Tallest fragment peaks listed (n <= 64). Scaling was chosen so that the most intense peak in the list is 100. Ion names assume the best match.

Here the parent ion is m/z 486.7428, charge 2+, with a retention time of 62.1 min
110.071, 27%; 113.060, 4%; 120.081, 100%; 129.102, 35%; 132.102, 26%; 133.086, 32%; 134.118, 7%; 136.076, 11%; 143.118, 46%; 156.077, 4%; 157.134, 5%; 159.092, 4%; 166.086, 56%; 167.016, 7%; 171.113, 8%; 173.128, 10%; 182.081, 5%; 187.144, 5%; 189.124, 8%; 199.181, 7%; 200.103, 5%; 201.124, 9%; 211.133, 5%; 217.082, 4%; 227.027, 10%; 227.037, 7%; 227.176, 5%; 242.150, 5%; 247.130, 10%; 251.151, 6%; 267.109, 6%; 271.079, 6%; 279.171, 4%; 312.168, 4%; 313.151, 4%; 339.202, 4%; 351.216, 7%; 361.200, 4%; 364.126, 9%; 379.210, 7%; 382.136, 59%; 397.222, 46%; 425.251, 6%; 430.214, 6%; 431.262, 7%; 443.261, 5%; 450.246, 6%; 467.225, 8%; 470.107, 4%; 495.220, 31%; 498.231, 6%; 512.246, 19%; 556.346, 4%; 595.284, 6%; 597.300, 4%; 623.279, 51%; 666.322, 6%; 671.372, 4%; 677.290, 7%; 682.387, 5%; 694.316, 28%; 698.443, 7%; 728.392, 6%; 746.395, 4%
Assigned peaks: y1 166.09; y2 279.17; b3 382.14; b4 495.22; b5 623.28; b6 694.32; b3-H2O 364.13; b6-NH3 677.29; a2 217.08; a4 467.23; a5 595.28; a6 666.32; int(QA) 200.10; int(LQ) 242.15; int(HL) 251.15; int(EH) 267.11; int(HLQ) 379.21; int(HLQA) 450.25; immonium H 110.07; immonium F 120.08
Candidate: DEHLQALF
P(correct): 98%
Modified residues: none; Elemental formula: C44H65N11O14; Calculated mass: 971.4712 Da; Error: -0.2 ppm; Share of listed intensity explained: 50%; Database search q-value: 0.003; Protein match: EPM2A-interacting protein 1 (EPM2AIP1, Q7L775); Residues: 577-584; Species: Homo sapiens

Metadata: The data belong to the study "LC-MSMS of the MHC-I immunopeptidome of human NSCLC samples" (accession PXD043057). The sample derives from Homo sapiens. Conditions of this sample: material: lung tumor tissue; clinical group: non-small cell lung carcinoma; extract: MHC class I immunoprecipitation (W6/32), eluted peptides. No protease step here; the peptides were measured undigested. Tandem mass spectra were obtained on orbitrap.